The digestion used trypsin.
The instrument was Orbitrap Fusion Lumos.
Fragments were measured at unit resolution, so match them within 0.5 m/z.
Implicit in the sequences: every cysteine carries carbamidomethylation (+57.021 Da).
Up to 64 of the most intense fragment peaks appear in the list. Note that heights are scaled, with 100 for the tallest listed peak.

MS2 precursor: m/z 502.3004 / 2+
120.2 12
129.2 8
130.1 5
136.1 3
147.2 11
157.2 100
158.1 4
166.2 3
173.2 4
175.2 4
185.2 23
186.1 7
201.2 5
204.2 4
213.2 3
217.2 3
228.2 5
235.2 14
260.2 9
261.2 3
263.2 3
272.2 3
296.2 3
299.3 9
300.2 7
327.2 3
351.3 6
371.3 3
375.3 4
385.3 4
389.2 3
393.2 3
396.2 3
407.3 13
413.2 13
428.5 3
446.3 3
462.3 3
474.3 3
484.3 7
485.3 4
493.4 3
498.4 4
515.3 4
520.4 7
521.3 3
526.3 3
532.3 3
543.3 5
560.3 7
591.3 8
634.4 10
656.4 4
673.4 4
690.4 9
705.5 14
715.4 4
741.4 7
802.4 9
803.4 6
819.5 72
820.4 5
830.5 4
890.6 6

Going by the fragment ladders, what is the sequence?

Precursor: m/z 502.3004; charge: 2+; neutral mass: 1002.586 Da.

Reading the y ions from the C-terminus, with water plus a proton (19.018) as the start:
y1 147.2: +128.2 = K/Q
y2 260.2: +113.0 = L/I
y3 407.3: +147.1 = F
y4 520.4: +113.1 = L/I
y5 634.4: +114.0 = N
y6 705.5: +71.1 = A
y7 819.5: +114.0 = N
Final y -> MH+: 184.1 = a gap that fits A + L/I, or P + S (order open)

b-ion ladder, read starting at the N-terminus, from a single proton (1.007):
b2 185.2: +184.2 = a gap that fits A + L/I, or P + S (order open)
b3 299.3: +114.1 = N
b5 484.3: +185.0 = a gap that fits A + N, or G + K/Q (order open)

That gives {184.2}NANLFL(K/Q); these steps do not settle the rest. Leu and Ile weigh the same, so both are written L.

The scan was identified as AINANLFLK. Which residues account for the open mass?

Gap 184.2 -> AI (184.121)
Its calculated mass is 1002.586 Da, and the precursor gives 1002.586.

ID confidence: confident
Explained peaks: 120.2 [imm. F] | 129.2 [y1-H2O] | 147.2 [y1] | 157.2 [a2] | 185.2 [b2] | 260.2 [y2] | 299.3 [b3] | 407.3 [y3] | 484.3 [b5] | 520.4 [y4] | 521.3 [y4+i] | 634.4 [y5] | 705.5 [y6] | 802.4 [y7-NH3] | 803.4 [y7-NH3+i] | 819.5 [y7] | 820.4 [y7+i]